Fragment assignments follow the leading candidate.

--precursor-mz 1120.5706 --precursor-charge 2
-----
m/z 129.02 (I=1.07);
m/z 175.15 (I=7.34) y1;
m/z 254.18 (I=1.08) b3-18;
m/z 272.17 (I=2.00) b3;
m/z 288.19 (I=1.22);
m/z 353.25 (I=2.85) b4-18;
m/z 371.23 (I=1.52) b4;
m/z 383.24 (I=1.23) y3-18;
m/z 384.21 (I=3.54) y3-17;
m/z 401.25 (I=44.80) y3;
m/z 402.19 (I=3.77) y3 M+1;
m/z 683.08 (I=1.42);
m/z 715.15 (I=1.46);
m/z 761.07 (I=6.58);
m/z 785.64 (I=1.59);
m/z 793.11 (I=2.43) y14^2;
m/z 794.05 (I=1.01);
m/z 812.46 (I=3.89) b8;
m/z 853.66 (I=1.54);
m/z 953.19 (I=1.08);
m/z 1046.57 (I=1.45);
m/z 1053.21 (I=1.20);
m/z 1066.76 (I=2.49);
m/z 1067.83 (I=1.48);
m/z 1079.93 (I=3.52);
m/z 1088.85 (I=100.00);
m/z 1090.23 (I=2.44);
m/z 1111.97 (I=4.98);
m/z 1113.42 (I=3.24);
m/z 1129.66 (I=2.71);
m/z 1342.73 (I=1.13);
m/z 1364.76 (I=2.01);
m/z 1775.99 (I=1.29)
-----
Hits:
* GITVLGDRPPM(+15.99)VSVTNADPER [good, 90%]
Mods: oxidation on M11 | Formula: C94H158N28O33S | Theoretical neutral mass: 2239.1267 Da | Mass error: -0.0 ppm | Bond coverage: 6 of 20 | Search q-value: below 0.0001 | Taxon: Mycolicibacterium smegmatis | Precursor neutral mass: 2239.127 Da | Residues the ladder does not order: G1-T3, L5-D7, P9-D18, P19-E20

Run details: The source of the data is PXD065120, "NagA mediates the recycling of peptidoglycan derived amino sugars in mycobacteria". The sample derives from Mycolicibacterium smegmatis. Cleaved with trypsin. The instrument in this experiment was Orbitrap Fusion. Fragments were measured at unit resolution, so match them within 0.5 m/z.